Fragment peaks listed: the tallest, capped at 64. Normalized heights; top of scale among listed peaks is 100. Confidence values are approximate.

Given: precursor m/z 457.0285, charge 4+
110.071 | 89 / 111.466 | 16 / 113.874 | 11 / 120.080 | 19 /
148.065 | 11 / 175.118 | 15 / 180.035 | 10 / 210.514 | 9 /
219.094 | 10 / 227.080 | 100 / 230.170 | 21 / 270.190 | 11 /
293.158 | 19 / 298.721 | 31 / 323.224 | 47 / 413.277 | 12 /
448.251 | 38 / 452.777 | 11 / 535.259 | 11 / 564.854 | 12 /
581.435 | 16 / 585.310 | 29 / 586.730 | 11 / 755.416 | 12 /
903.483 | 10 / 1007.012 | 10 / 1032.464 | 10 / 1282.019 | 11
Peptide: [TMTpro]-SK[TMTpro]VFGLHSVSR
Reliability: 90%
Monoisotopic mass: 1824.0867 Da
Intensity explained: 36%
Bond coverage: 4 of 10
From protein: Dihydropyrimidinase-related protein 1 (Crmp1, Q62950)
Protein's organism: Rattus norvegicus
Measured neutral mass: 1824.085 Da
Order not shown by the fragments: S1-F4, G5-L6, S8-S10
Annotated peaks:
110.071 | 89 "Imm-H" / 111.466 | 16 "?" / 113.874 | 11 "?" / 120.080 | 19 "Imm-F" /
148.065 | 11 "?" / 175.118 | 15 "y1" / 180.035 | 10 "?" / 210.514 | 9 "?" /
219.094 | 10 "?" / 227.080 | 100 "?" / 230.170 | 21 "?" / 270.190 | 11 "?" /
293.158 | 19 "y5^2" / 298.721 | 31 "?" / 323.224 | 47 "?" / 413.277 | 12 "?" /
448.251 | 38 "y4" / 452.777 | 11 "?" / 535.259 | 11 "?" / 564.854 | 12 "?" /
581.435 | 16 "?" / 585.310 | 29 "y5" / 586.730 | 11 "?" / 755.416 | 12 "y7" /
903.483 | 10 "?" / 1007.012 | 10 "?" / 1032.464 | 10 "?" / 1282.019 | 11 "?"

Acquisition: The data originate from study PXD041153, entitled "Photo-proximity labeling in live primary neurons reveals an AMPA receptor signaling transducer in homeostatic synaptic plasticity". The sample derives from Rattus norvegicus. The sample: material: primary neurons. The proteins were cleaved with trypsin. Spectrometer: Orbitrap Exploris 480. Multiply charged fragments may be listed at their singly charged m/z, since the data were charge-deconvoluted.